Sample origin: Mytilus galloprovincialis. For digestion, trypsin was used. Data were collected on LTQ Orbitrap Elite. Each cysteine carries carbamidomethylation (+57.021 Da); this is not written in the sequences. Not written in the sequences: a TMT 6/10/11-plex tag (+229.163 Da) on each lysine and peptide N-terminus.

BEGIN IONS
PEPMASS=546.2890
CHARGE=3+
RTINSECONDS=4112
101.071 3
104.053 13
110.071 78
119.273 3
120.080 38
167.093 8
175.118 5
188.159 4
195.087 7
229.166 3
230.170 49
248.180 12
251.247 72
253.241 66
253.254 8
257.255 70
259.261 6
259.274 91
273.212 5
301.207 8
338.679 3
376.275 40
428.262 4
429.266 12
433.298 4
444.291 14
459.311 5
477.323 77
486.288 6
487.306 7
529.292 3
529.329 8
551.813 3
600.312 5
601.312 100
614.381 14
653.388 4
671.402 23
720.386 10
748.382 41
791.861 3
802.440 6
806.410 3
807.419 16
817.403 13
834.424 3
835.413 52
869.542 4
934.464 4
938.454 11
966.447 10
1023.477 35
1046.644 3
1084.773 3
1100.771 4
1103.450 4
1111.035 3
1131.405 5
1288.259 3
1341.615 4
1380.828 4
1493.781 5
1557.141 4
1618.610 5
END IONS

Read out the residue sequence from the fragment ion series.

The precursor is at m/z 546.2890, its charge is 3+, and its neutral mass is 1635.845 Da.

y ladder, read from the C-terminal end, beginning with water plus a proton (19.018):
y1 376.275: +357.257 = K(+229.16)
y2 477.323: +101.048 = T
y3 614.381: +137.058 = H
y4 671.402: +57.021 = G
y5 802.440: +131.038 = M
The last y ion falls 834.41 short of MH+, which corresponds to an unresolved gap

b ions, from the N-terminus, starting at a proton (1.007):
b1 301.207: +300.200 = A with the terminal +229.16
b2 429.266: +128.059 = Q
b3 486.288: +57.022 = G
b4 601.312: +115.024 = D
b5 748.382: +147.070 = F
b6 835.413: +87.031 = S
b7 966.447: +131.034 = M
b8 1023.477: +57.030 = G
The last b ion falls 595.36 short of MH+ minus water, which corresponds to an unresolved gap

Peptide match AQGDFSMGHTK; calc. mass 1635.844 Da.

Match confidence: 0.99
Peak labels: 101.071 imm. Q | 104.053 imm. M | 110.071 imm. H | 120.080 imm. F | 167.093 internal GH-CO | 195.087 internal GH | 230.170 intact tag | 273.212 a1 | 301.207 b1 | 376.275 y1 | 429.266 b2 | 459.311 y2-H2O | 477.323 y2 | 486.288 b3 | 601.312 b4 | 614.381 y3 | 653.388 y4-H2O | 671.402 y4 | 720.386 a5 | 748.382 b5 | 802.440 y5 | 807.419 a6 | 817.403 b6-H2O | 835.413 b6 | 938.454 a7 | 966.447 b7 | 1023.477 b8